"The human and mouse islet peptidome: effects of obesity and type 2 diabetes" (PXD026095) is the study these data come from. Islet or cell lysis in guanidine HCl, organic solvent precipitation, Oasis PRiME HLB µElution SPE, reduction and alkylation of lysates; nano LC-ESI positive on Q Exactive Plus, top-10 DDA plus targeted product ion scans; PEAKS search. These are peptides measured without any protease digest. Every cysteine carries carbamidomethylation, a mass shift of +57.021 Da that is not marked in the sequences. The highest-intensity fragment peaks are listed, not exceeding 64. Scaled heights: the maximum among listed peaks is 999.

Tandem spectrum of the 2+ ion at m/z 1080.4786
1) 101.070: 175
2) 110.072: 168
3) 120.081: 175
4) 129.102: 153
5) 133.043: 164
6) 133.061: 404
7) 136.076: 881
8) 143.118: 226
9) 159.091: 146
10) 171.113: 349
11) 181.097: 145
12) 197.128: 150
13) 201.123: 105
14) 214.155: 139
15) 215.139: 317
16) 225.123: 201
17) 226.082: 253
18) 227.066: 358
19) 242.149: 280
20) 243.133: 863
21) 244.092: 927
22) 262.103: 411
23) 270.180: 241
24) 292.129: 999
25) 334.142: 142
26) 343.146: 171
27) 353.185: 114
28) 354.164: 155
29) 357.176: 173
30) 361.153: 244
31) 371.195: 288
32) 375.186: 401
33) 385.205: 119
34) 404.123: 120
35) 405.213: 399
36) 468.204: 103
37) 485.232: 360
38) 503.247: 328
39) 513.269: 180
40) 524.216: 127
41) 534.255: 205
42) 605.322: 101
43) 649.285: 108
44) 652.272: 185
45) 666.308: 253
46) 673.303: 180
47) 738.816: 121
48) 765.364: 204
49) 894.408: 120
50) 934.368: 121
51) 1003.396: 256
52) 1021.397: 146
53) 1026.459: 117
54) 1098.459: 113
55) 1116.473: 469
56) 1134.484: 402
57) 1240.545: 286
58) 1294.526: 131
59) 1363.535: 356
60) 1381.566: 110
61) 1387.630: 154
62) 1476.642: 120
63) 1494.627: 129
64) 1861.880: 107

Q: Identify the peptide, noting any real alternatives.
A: GIVDQCCTSICSLYQLEN - confident

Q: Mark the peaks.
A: 292.13 [internal YQ]; 244.09 [y(2)-18]; 136.08 [immonium Y]; 243.13 [internal LE]; 1116.47 [b(10)-18]; 262.10 [y(2)]; 133.06 [y(1)]; 1134.48 [b(10)]; 375.19 [y(3)]; 405.21 [internal LYQ]; 485.23 [y(4)-18]; 1363.54 [b(12)-18]; 171.11 [b(2)]; 503.25 [y(4)]; 215.14 [internal LE-28]; 371.20 [internal QLE]; 242.15 [internal QL]; 1003.40 [b(9)-18]; 666.31 [y(5)]; 361.15 [internal SIC]; 270.18 [b(3)]; 143.12 [a(2)]; 534.26 [internal YQLE]; 225.12 [internal LE-18]; 673.30 [b(6)]; 513.27 [b(5)]; 101.07 [immonium Q]; 357.18 [y(3)-18]; 343.15 [internal SIC-18]; 133.04 [immonium C(cam)]; 1021.40 [b(9)]; 214.16 [internal QL-28]; 1294.53 [b(11)]; 1494.63 [b(13)]; 524.22 [internal CSLY]; 934.37 [b(8)]; 1476.64 [b(13)-18]; 404.12 [internal DQC]; 385.21 [b(4)]; 1026.46 [y(8)]; 353.19 [internal QLE-18]; 1381.57 [b(12)]; 649.29 [y(5)-17]; 201.12 [internal SI]

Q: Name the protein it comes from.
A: Insulin-1 (Ins1, P01325, Mus musculus), residues 88 to 105; number of other genes with the same peptide: 1.

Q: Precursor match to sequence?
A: Computed m/z 1080.4739, giving +4.3 ppm error.